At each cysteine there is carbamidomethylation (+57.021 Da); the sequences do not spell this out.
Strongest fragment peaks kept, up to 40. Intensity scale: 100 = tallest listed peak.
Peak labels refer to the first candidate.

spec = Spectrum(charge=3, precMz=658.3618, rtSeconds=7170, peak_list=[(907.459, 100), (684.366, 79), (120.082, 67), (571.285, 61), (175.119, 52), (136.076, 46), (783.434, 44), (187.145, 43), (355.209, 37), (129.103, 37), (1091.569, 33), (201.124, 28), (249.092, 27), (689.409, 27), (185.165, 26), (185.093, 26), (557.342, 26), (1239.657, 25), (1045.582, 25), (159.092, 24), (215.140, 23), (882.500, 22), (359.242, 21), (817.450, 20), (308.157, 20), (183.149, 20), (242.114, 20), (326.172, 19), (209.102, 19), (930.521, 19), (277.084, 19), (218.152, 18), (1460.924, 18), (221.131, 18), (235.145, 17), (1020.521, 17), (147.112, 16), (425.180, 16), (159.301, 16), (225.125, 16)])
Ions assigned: y1 +K (147.112); y2 +A (218.152); y3 +H (355.209); y5 +SE (571.285); y6 +I (684.366); y7 +V (783.434); y8 +V (882.500); b9 (907.459); b10 +L (1020.521); b11 +A (1091.569); y1-18 (129.103); y2-17 (201.124); int. HA (209.102); int. SEHA (425.180); imm. F (120.082)
Candidates:
1. KGVFTSTADLAVVISEHAK (prob. 99%)
Modifications: none; Molecular formula: C88H145N23O28; Monoisotopic mass: 1972.0629 Da; Bonds covered: 9 of 18; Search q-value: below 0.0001; From protein: Exported protein (PMI1297, B4EVY8); Location: 66-84; Residues whose order the peaks leave open: K1-D9, S15-E16

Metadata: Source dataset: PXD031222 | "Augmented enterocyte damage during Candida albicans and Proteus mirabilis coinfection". Species listed for the study: Candida albicans and Proteus mirabilis HI4320. Conditions of this sample: strain: HI4320; medium: KBM cell culture medium; treatment: none (unconditioned medium); time: 5 h. Peptides were generated by digestion with trypsin. The mass spectrometer used for acquisition was Q Exactive HF.